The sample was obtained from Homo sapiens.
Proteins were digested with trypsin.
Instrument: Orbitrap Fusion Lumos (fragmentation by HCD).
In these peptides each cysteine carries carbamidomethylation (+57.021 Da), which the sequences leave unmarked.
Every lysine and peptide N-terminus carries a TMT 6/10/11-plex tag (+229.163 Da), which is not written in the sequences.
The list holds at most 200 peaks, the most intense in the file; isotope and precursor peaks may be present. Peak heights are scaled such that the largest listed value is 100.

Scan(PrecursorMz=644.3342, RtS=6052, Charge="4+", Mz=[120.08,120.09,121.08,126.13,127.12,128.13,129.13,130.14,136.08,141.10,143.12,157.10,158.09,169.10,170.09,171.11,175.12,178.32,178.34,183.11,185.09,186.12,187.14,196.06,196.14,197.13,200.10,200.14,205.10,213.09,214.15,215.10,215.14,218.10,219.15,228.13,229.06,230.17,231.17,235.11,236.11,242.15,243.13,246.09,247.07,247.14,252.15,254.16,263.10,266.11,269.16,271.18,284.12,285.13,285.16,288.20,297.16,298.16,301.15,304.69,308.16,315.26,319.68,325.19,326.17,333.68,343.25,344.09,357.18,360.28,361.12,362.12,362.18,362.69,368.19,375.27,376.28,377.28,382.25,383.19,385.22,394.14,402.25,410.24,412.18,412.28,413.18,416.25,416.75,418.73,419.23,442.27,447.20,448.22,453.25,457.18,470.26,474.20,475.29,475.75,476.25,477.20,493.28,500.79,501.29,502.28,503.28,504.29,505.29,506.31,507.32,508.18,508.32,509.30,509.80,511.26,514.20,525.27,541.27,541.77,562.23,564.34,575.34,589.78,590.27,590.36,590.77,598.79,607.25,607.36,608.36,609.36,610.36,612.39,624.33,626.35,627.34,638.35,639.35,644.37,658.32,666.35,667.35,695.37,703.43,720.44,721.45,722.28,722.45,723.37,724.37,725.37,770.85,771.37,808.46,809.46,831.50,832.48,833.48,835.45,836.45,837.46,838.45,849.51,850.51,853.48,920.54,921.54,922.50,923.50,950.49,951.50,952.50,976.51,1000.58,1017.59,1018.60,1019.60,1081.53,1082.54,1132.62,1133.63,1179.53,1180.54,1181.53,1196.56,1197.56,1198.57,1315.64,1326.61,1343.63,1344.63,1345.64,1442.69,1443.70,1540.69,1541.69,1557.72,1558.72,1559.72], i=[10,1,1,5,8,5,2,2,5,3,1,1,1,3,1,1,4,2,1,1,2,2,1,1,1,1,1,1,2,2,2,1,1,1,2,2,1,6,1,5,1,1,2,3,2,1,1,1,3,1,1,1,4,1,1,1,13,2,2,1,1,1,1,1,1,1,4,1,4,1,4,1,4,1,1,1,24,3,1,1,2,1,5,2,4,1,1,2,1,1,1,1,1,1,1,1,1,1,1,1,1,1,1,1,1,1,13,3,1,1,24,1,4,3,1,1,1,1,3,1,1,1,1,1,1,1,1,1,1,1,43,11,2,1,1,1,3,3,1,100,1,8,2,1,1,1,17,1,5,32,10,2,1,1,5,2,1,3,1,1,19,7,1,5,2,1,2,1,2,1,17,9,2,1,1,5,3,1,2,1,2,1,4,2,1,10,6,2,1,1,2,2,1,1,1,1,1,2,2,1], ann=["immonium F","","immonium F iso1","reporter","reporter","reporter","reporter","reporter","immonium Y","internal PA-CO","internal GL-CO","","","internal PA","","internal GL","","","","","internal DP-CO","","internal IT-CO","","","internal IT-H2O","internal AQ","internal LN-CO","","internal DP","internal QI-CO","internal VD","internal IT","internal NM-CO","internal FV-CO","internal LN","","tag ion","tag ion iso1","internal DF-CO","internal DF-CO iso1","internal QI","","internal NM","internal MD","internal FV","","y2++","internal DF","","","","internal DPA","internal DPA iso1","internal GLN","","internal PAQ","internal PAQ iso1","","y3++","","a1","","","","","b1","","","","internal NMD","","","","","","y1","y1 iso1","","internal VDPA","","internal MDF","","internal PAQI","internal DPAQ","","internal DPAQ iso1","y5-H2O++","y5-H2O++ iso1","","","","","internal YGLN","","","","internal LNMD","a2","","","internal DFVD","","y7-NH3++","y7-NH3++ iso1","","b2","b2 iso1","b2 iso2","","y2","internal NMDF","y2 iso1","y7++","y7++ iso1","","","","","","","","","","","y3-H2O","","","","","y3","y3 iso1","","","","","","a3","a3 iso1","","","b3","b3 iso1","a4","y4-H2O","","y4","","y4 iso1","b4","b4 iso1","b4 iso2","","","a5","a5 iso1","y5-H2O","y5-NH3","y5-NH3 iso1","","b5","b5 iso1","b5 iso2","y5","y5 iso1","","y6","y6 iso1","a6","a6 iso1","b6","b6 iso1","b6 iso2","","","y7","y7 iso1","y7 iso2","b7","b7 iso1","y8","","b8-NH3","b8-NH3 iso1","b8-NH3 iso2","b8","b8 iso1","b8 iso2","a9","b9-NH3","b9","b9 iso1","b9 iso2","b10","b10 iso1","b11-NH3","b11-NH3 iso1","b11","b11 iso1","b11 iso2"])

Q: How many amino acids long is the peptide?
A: It has 18 residues.

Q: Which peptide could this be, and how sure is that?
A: LCYGLNMDFVDPAQITMK
Match confidence: confident

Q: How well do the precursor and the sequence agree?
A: With a calculated m/z of 644.3347, the error comes to -0.8 ppm.

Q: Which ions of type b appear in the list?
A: b1, b2, b3, b4, b5, b6, b7, b8, b9, b10 and b11.

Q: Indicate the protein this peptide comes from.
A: Ribonucleoside-diphosphate reductase large subunit (RRM1, P23921), residues 25 to 42.

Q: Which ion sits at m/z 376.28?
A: m/z: 376.28 | Ion: y1 | Description: the last residue (K), charge 1+